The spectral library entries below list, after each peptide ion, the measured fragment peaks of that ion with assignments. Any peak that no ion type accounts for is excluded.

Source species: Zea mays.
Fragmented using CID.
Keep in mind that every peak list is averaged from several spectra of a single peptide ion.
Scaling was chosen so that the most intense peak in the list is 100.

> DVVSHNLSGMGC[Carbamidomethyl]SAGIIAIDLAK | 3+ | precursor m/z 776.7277
549.245	13	b11++
559.338	23	y5+
629.262	13	b12++
630.373	59	y6+
652.296	17	b6+
663.775	14	b13-H2O++
736.806	21	b15++
737.305	24	b15++ M+1
743.455	100	y7+
765.375	32	b7+
852.411	24	b8+
856.539	23	y8+
909.427	29	b9+
913.559	98	y9+
984.597	28	y10+
1040.467	24	b10+
1071.627	22	y11+
1097.488	23	b11+
Confidence: high

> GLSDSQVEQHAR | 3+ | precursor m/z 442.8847
101.074	4	immonium Q
143.120	60	a2+
171.111	15	b2+
175.116	3	y1+
246.153	4	y2+
290.108	3	int(SDS)
315.168	3	int(SQV)
370.195	3	y6++
383.224	16	y3+
418.157	3	int(SDSQ)
425.229	3	y7-H2O++
434.236	3	y7++
436.888	27	p-H2O+++
437.217	5	p-NH3+++
460.217	3	b5+
469.225	3	y8-NH3++
477.746	36	y8++
478.256	3	y8++ M+1
493.271	3	y4-H2O+
511.286	29	y4+
526.244	3	y9-H2O++
535.263	16	y9++
569.763	6	y10-H2O++
570.257	5	b6-H2O+
578.781	100	y10++
622.308	3	y5-H2O+
623.287	3	y5-NH3+
640.326	55	y5+
739.393	44	y6+
Confidence: high

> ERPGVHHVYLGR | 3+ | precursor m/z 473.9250
263.134	3	int(VY)
269.121	7	b2-NH3+
286.146	4	b2+
328.193	5	y3-NH3+
338.671	3	b6++
345.218	9	y3+
372.705	15	y6++
391.202	3	int(PGVH)
407.203	11	b7++
440.219	7	b4+
441.233	5	y7++
456.736	5	b8++
467.915	3	p-H2O+++
491.254	5	y4-NH3+
508.280	80	y4+
511.290	31	a5+
528.260	2	int(PGVHH)
538.266	4	b9++
539.285	31	b5+
567.803	10	y10++
590.322	3	y5-NH3+
607.347	95	y5+
648.348	57	a6+
658.332	6	b6-H2O+
659.319	5	b6-NH3+
676.342	100	b6+
727.379	4	y6-NH3+
744.404	35	y6+
785.406	3	a7+
813.400	8	b7+
881.461	3	y7+
Confidence: high